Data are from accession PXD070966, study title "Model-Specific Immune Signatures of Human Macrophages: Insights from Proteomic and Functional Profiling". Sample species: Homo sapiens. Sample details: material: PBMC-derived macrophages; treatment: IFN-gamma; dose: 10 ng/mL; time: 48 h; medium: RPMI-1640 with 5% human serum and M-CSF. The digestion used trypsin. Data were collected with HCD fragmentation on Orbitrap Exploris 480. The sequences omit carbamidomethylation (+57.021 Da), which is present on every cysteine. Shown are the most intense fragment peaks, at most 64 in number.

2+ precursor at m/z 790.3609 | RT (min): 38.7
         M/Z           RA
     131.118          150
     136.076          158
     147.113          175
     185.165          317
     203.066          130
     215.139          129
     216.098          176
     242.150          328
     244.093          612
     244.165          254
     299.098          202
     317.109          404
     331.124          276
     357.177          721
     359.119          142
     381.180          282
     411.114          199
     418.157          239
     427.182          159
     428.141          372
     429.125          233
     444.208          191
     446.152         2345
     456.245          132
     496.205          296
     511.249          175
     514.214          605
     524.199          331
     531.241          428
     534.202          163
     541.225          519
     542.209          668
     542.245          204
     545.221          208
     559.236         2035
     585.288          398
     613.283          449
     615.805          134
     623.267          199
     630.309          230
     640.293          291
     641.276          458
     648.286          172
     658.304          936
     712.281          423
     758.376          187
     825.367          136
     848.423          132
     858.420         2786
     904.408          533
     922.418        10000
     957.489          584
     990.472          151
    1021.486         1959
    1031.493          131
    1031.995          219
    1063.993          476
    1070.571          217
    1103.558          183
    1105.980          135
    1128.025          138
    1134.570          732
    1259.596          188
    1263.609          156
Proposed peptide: DSNELVPLSEDSM[+15.9949]K (99%)
Modified residues: oxidation on M13
Formula: C64H106N16O28S
Precursor error: -0.7 ppm
Intensity explained: 83%
Backbone bonds with an ion: 10 of 13
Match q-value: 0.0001
Observed mass: 1578.707 Da
Peak assignments: 147.11 is y1; 203.07 is b2; 216.10 is int NE-CO; 244.09 is int NE; 299.10 is b3-H2O; 317.11 is b3; 331.12 is int SNE; 357.18 is int NEL; 381.18 is y3; 418.16 is a4; 428.14 is b4-H2O; 429.13 is b4-NH3; 444.21 is int SNEL; 446.15 is b4; 456.25 is int NELV; 496.21 is y4; 511.25 is y9++; 531.24 is a5; 541.23 is b5-H2O; 542.21 is b5-NH3; 542.25 is int PLSED; 559.24 is b5; 630.31 is a6; 640.29 is b6-H2O; 641.28 is b6-NH3; 648.29 is y6-CH4SO; 658.30 is b6; 712.28 is y6; 825.37 is y7; 858.42 is y8-CH4SO; 904.41 is y8-H2O; 922.42 is y8; 957.49 is y9-CH4SO; 1021.49 is y9; 1070.57 is y10-CH4SO; 1134.57 is y10; 1263.61 is y11